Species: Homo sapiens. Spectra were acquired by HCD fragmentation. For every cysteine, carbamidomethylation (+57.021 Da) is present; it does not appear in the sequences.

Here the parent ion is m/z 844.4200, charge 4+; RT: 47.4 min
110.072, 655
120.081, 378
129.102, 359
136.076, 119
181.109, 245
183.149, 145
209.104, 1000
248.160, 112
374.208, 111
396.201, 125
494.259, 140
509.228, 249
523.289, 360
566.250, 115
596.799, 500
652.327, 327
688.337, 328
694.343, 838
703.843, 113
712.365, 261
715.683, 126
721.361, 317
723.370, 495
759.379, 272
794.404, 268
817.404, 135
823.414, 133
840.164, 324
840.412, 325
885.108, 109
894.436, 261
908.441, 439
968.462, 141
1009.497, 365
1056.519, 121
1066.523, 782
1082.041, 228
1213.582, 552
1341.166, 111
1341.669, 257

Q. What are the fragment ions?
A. 248.160 = y2; 523.289 = y4; 652.327 = y5; 723.370 = y6; 794.404 = y7; 908.441 = y8; 1009.497 = y9; 1066.523 = y10; 1213.582 = y11; 1341.166 = y25^2; 894.436 = y25^3; 209.104 = b2; 509.228 = b5; 566.250 = b6; 694.343 = b7; 396.201 = b8^2; 494.259 = b10^2; 759.379 = b15^2; 688.337 = b20^3; 721.361 = b21^3; 129.102 = y1-18; 181.109 = a2; 840.164 = precursor-17^4; 374.208 = int(PLY); 110.072 = imm(H); 120.081 = imm(F); 136.076 = imm(Y); 840.412 = precursor-17^4 M+1; 1341.669 = y25^2 M+1

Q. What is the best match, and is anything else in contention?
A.
* HAGGWGKPPVDETGKPLYGDVFGTNAAEFQTK (99%)

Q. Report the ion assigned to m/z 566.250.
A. m/z 566.250 is assigned as b6, that is, the first 6 residues (HAGGWG), charge 1+.

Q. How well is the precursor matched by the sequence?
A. Calc. m/z 844.4165, error +4.2 ppm.

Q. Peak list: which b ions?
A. b2, b5, b6, b7, b8, b10, b15, b20 and b21.

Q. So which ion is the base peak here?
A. m/z 209.104 is assigned as b2, that is, the first 2 residues (HA), charge 1+.